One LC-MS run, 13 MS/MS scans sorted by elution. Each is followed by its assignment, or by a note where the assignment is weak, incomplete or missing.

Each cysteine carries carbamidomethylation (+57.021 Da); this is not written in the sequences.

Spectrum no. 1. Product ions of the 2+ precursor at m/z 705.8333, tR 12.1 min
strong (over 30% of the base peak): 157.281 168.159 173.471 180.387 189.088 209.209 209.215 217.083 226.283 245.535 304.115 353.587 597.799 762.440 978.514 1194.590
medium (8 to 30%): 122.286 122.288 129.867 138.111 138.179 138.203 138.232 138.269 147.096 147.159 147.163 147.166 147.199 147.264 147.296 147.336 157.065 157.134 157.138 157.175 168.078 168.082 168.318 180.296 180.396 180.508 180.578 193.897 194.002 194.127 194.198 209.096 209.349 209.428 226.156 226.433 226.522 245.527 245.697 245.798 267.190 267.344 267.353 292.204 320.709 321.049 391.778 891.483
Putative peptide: SESESESESALKK
Confidence: probable, 90%
Mods: none | Calculated mass: 1409.6522 Da | Neutral mass: 1409.652 Da | Stretches of unproven order: S1-E2, S7-K13
Fragment ions: 762.440 = y7, 891.483 = y8, 978.514 = y9, 1194.590 = y11, 597.799 = y11(2+), 217.083 = b2, 304.115 = b3, 189.088 = a2

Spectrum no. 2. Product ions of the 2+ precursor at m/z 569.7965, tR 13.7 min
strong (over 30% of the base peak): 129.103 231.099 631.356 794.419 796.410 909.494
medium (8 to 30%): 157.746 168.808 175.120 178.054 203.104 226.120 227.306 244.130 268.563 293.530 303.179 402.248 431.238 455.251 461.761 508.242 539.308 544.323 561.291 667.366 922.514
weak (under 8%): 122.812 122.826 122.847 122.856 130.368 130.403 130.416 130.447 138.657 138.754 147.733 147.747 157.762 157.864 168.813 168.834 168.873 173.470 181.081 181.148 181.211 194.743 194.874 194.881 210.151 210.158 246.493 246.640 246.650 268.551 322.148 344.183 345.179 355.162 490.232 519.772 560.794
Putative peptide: TDKYSIQQR
Confidence: secure, 99%
Mods: none | Calculated mass: 1137.5778 Da | Protein: Glycogen branching enzyme, GH-57-type, archaeal (KsCSTR_42140, Q1PXF9) | Organism: Kuenenia stuttgartiensis | Neutral mass: 1137.578 Da | Stretches of unproven order: T1-D2
Fragment ions: 175.120 = y1, 303.179 = y2, 431.238 = y3, 544.323 = y4, 631.356 = y5, 794.419 = y6, 922.514 = y7, 461.761 = y7(2+), 345.179 = b3, 508.242 = b4, 490.232 = b4-H2O, 560.794 = p-H2O(2+), 561.291 = p-NH3(2+)
Likely also present: TELEQHVQR (2+), giving 231.099 = b2, 344.183 = b3, 402.248 = y3, 539.308 = y4, 667.366 = y5, 796.410 = y6, 909.494 = y7

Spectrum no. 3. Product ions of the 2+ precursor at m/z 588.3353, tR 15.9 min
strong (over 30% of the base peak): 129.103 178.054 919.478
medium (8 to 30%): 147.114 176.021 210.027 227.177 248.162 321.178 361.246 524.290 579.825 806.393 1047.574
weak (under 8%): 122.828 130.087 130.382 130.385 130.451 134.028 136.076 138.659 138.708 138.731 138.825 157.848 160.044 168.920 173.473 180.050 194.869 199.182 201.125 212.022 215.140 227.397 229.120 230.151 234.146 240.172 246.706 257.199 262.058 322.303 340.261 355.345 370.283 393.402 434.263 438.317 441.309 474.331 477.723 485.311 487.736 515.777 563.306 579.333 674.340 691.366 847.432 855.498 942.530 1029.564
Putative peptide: KKIDQELSSK
Confidence: secure, 99%
Mods: none | Calculated mass: 1174.6558 Da | Protein: ATP synthase subunit alpha (atpA, Q1Q3H2) | Organism: Kuenenia stuttgartiensis | Neutral mass: 1174.656 Da | Stretches of unproven order: none
Fragment ions: 147.114 = y1, 234.146 = y2, 321.178 = y3, 434.263 = y4, 563.306 = y5, 691.366 = y6, 806.393 = y7, 919.478 = y8, 1047.574 = y9, 524.290 = y9(2+), 257.199 = b2, 370.283 = b3, 485.311 = b4, 855.498 = b7, 942.530 = b8, 1029.564 = b9, 129.103 = y1-H2O, 130.087 = y1-NH3, 674.340 = y6-NH3, 515.777 = y9-NH3(2+), 240.172 = b2-NH3, 579.333 = p-H2O(2+), 579.825 = p-NH3(2+)

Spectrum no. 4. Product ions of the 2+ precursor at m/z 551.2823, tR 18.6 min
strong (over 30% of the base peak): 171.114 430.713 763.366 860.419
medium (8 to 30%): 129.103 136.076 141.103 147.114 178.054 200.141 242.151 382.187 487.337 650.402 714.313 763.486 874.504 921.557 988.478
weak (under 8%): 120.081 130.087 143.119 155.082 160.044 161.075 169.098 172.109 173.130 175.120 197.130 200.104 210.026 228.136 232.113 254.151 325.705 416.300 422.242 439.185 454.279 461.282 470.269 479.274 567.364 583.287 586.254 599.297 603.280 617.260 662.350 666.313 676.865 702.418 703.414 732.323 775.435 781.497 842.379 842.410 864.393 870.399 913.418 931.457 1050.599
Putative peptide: IGAPPDEFQK
Confidence: secure, 99%
Mods: none | Calculated mass: 1100.5502 Da | Neutral mass: 1100.550 Da | Stretches of unproven order: D6-E7, F8-Q9
Fragment ions: 147.114 = y1, 422.242 = y3, 666.313 = y5, 763.366 = y6, 382.187 = y6(2+), 860.419 = y7, 430.713 = y7(2+), 931.457 = y8, 988.478 = y9, 171.114 = b2, 242.151 = b3, 129.103 = y1-H2O, 130.087 = y1-NH3, 842.410 = y7-H2O, 143.119 = a2, 141.103 = int. AP-CO, 169.098 = int. AP, 439.185 = int. PPDE, 586.254 = int. PPDEF, 617.260 = int. PDEFQ, 714.313 = int. PPDEFQ, 120.081 = Imm-F
Likely also present: QAVSNTEGTIYAIKR (3+), giving 175.120 = y1, 200.104 = b2, 416.300 = y3, 487.337 = y4, 650.402 = y5, 763.486 = y6, 921.557 = y8, 1050.599 = y9

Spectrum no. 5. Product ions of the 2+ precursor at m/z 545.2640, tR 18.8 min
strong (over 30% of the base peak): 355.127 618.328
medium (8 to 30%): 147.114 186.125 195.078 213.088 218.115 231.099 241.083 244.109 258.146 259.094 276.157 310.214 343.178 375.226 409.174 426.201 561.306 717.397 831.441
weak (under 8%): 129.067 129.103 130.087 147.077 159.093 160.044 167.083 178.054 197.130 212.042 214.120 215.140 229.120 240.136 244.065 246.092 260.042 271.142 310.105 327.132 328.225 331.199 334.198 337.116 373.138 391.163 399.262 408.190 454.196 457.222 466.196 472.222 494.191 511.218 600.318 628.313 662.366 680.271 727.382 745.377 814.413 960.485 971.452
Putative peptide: EENVGWVEK
Confidence: secure, 99%
Mods: none | Calculated mass: 1088.5138 Da | Protein: Formate--tetrahydrofolate ligase (ftsH, Q1PUK7) | Organism: Kuenenia stuttgartiensis | Neutral mass: 1088.513 Da | Stretches of unproven order: none
Fragment ions: 147.114 = y1, 276.157 = y2, 375.226 = y3, 561.306 = y4, 618.328 = y5, 717.397 = y6, 831.441 = y7, 960.485 = y8, 259.094 = b2, 373.138 = b3, 129.103 = y1-H2O, 130.087 = y1-NH3, 258.146 = y2-H2O, 600.318 = y5-H2O, 814.413 = y7-NH3, 241.083 = b2-H2O, 355.127 = b3-H2O, 454.196 = b4-H2O, 511.218 = b5-H2O, 231.099 = a2, 186.125 = int. NV-CO, 214.120 = int. NV, 229.120 = int. VE, 244.109 = int. GW, 271.142 = int. NVG, 343.178 = int. VGW, 457.222 = int. NVGW, 472.222 = int. GWVE, 159.093 = Imm-W

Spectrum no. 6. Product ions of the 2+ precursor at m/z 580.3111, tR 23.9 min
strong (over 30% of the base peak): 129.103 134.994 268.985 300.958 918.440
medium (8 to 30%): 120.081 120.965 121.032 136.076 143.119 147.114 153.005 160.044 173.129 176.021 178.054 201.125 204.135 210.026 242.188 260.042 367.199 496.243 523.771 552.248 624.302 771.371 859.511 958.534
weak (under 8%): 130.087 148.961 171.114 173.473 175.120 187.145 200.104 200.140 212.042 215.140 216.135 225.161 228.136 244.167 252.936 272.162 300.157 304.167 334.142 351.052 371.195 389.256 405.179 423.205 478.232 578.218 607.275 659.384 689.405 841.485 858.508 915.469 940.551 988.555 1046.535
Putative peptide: LKFFQEYGK
Confidence: secure, 99%
Mods: none | Calculated mass: 1158.6073 Da | Protein: Cytochrome c family protein (KsCSTR_29640, Q1Q5N8) | Organism: Kuenenia stuttgartiensis | Neutral mass: 1158.608 Da | Stretches of unproven order: none
Fragment ions: 147.114 = y1, 204.135 = y2, 367.199 = y3, 496.243 = y4, 624.302 = y5, 771.371 = y6, 918.440 = y7, 1046.535 = y8, 523.771 = y8(2+), 242.188 = b2, 389.256 = b3, 129.103 = y1-H2O, 130.087 = y1-NH3, 478.232 = y4-H2O, 607.275 = y5-NH3, 225.161 = b2-NH3, 405.179 = int. FQE, 423.205 = int. FFQ, 552.248 = int. FFQE, 120.081 = Imm-F, 136.076 = Imm-Y

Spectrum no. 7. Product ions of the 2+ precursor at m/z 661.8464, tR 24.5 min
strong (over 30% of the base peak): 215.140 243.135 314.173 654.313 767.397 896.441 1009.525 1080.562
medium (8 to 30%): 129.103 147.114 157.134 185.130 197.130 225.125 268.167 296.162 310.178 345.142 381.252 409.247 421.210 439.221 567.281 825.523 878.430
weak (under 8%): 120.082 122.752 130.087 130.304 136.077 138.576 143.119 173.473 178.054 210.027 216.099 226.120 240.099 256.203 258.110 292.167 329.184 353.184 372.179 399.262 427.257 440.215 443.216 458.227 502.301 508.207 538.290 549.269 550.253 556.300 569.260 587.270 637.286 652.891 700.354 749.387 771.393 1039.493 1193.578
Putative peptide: ELALEISQEYK
Confidence: secure, 99%
Mods: none | Calculated mass: 1321.6765 Da | Protein: DNA-directed RNA polymerase subunit beta (rpoB, Q1Q128) | Organism: Kuenenia stuttgartiensis | Neutral mass: 1321.678 Da | Stretches of unproven order: E1-L2
Fragment ions: 147.114 = y1, 310.178 = y2, 439.221 = y3, 567.281 = y4, 654.313 = y5, 767.397 = y6, 896.441 = y7, 1009.525 = y8, 1080.562 = y9, 243.135 = b2, 314.173 = b3, 427.257 = b4, 556.300 = b5, 129.103 = y1-H2O, 130.087 = y1-NH3, 292.167 = y2-H2O, 421.210 = y3-H2O, 549.269 = y4-H2O, 550.253 = y4-NH3, 637.286 = y5-NH3, 749.387 = y6-H2O, 878.430 = y7-H2O, 440.215 = y7-NH3(2+), 225.125 = b2-H2O, 296.162 = b3-H2O, 409.247 = b4-H2O, 538.290 = b5-H2O, 215.140 = a2, 399.262 = a4, 157.134 = int. LA-CO, 185.130 = int. LA, 216.099 = int. SQ, 240.099 = int. QE-H2O, 258.110 = int. QE, 329.184 = int. ISQ, 345.142 = int. SQE, 458.227 = int. EISQ, 508.207 = int. SQEY, 136.077 = Imm-Y

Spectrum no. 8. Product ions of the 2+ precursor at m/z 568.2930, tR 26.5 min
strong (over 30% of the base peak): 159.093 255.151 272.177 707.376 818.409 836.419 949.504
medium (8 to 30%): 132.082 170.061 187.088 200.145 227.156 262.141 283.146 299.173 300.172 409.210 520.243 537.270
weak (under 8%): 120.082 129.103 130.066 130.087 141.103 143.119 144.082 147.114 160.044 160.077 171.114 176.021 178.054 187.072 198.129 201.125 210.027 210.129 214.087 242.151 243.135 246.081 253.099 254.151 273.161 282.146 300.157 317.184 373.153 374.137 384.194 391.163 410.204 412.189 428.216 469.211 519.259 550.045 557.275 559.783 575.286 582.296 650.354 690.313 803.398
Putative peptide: WIEGLQFDK
Confidence: secure, 99%
Mods: none | Calculated mass: 1134.5710 Da | Neutral mass: 1134.571 Da | Stretches of unproven order: none
Fragment ions: 147.114 = y1, 262.141 = y2, 409.210 = y3, 537.270 = y4, 650.354 = y5, 707.376 = y6, 836.419 = y7, 949.504 = y8, 300.172 = b2, 129.103 = y1-H2O, 130.087 = y1-NH3, 519.259 = y4-H2O, 520.243 = y4-NH3, 818.409 = y7-H2O, 410.204 = y7-NH3(2+), 272.177 = a2, 559.783 = p-NH3(2+), 143.119 = int. GL-CO, 171.114 = int. GL, 187.072 = int. EG, 242.151 = int. LQ, 243.135 = int. IE, 282.146 = int. IEG-H2O, 299.173 = int. GLQ, 300.157 = int. IEG, 391.163 = int. QFD, 428.216 = int. EGLQ, 120.082 = Imm-F, 159.093 = Imm-W

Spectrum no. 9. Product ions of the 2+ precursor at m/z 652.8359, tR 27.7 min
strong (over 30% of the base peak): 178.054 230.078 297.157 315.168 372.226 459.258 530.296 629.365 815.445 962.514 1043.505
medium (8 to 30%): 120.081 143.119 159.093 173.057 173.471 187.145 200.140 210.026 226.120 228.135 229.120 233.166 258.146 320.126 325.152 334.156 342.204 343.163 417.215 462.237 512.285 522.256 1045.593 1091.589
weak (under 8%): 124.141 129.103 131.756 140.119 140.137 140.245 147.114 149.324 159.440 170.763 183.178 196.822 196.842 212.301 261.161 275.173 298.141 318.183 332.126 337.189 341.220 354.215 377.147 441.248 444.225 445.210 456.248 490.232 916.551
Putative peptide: GDGLFWVASPQK
Confidence: secure, 99%
Mods: none | Calculated mass: 1303.6561 Da | Protein: Putative 3-oxoacyl carrier protein reductase (fabG, Q1PZC3) | Organism: Kuenenia stuttgartiensis | Neutral mass: 1303.657 Da | Stretches of unproven order: G1-D2
Fragment ions: 147.114 = y1, 275.173 = y2, 372.226 = y3, 459.258 = y4, 530.296 = y5, 629.365 = y6, 815.445 = y7, 962.514 = y8, 173.057 = b2, 230.078 = b3, 343.163 = b4, 490.232 = b5, 129.103 = y1-H2O, 258.146 = y2-NH3, 354.215 = y3-H2O, 441.248 = y4-H2O, 512.285 = y5-H2O, 325.152 = b4-H2O, 315.168 = a4, 462.237 = a5, 226.120 = int. PQ, 233.166 = int. LF-CO, 261.161 = int. LF, 318.183 = int. GLF, 334.156 = int. FW, 444.225 = int. WVAS, 120.081 = Imm-F, 159.093 = Imm-W

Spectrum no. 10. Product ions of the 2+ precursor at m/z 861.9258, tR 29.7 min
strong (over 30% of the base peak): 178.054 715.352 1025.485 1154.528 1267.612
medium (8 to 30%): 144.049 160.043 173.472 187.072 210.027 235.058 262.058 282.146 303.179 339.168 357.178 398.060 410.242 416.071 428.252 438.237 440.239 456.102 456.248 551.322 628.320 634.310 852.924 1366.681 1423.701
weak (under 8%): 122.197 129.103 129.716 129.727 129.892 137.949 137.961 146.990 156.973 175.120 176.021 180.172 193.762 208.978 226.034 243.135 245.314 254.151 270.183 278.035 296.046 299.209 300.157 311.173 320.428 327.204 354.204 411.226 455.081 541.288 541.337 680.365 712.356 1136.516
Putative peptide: EGLGVLEYFSSTHGAR
Confidence: secure, 99%
Mods: none | Calculated mass: 1721.8373 Da | Protein: DNA-directed RNA polymerase subunit beta' (rpoC, Q1Q127) | Organism: Kuenenia stuttgartiensis | Neutral mass: 1721.837 Da | Stretches of unproven order: E1-G2, Y8-F9, G14-A15
Fragment ions: 175.120 = y1, 303.179 = y3, 440.239 = y4, 541.288 = y5, 628.320 = y6, 715.352 = y7, 1025.485 = y9, 1154.528 = y10, 1267.612 = y11, 634.310 = y11(2+), 1366.681 = y12, 1423.701 = y13, 712.356 = y13(2+), 187.072 = b2, 300.157 = b3, 357.178 = b4, 456.248 = b5, 1136.516 = y10-H2O, 282.146 = b3-H2O, 339.168 = b4-H2O, 438.237 = b5-H2O, 551.322 = b6-H2O, 680.365 = b7-H2O, 428.252 = a5, 852.924 = p-H2O(2+), 243.135 = int. LE, 270.183 = int. LGV, 327.204 = int. GLGV

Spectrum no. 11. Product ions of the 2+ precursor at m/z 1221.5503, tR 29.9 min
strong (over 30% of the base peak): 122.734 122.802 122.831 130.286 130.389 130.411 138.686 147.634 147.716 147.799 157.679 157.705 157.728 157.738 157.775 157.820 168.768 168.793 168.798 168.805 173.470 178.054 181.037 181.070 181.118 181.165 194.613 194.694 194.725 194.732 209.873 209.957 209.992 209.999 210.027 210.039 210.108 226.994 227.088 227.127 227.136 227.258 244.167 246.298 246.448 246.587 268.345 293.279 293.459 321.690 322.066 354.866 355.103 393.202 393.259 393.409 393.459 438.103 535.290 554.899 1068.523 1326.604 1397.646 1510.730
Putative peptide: AFYDTGNYLAEEPYCIYQPK
Confidence: probable, 90%
Mods: only the fixed ones | Calculated mass: 2441.0886 Da | Neutral mass: 2441.086 Da | Stretches of unproven order: A1-Y8, P13-I16, Y17-Q18, P19-K20
Fragment ions: 244.167 = y2, 535.290 = y4, 1068.523 = y8, 1326.604 = y10, 1397.646 = y11, 1510.730 = y12

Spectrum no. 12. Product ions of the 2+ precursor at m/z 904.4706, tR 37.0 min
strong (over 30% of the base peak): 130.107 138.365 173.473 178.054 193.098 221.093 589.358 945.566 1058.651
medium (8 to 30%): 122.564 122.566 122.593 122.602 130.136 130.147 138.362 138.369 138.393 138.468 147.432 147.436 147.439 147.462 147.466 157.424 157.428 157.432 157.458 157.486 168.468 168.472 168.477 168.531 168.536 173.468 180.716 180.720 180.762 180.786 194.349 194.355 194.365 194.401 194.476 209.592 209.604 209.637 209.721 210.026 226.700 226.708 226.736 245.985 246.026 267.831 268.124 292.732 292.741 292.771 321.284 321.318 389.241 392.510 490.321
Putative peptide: GYEADDVIGSLVTVLEK
Confidence: probable, 90%
Mods: none | Calculated mass: 1806.9251 Da | Protein: DNA polymerase I (polA, Q1PUU8) | Organism: Kuenenia stuttgartiensis | Neutral mass: 1806.927 Da | Stretches of unproven order: G1-Y2, E3-V7, G9-V12, T13-V14, L15-K17
Fragment ions: 389.241 = y3, 589.358 = y5, 945.566 = y9, 1058.651 = y10, 221.093 = b2, 193.098 = a2

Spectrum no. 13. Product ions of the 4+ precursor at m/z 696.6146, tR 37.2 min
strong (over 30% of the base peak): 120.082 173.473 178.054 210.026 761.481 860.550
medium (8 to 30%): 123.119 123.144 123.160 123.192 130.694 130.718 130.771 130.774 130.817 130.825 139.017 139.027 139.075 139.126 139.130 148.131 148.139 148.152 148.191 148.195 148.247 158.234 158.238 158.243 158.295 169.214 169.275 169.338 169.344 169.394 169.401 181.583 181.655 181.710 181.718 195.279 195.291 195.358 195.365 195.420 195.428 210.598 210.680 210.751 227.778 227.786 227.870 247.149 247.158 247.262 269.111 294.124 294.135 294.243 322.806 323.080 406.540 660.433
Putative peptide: QTTEEELKQVFEEFGQVTSVTIIK
Confidence: uncertain, 60%
Other contenders: none of these, uncertain, 40%
Neutral mass: 2782.429 Da
Fragment ions: 660.433 = y6, 761.481 = y7, 860.550 = y8, 120.082 = Imm-F

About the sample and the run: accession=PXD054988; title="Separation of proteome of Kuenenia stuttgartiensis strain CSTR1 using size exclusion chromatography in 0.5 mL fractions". The sample originates from Candidatus Kuenenia stuttgartensis. The sample: run type: fraction series; strain: CSTR1; material: cell extract; extract: size exclusion fraction F4 (0.5 mL); fraction: F4. Enzyme: trypsin. The spectra come from Orbitrap Fusion, and fragmentation was by HCD.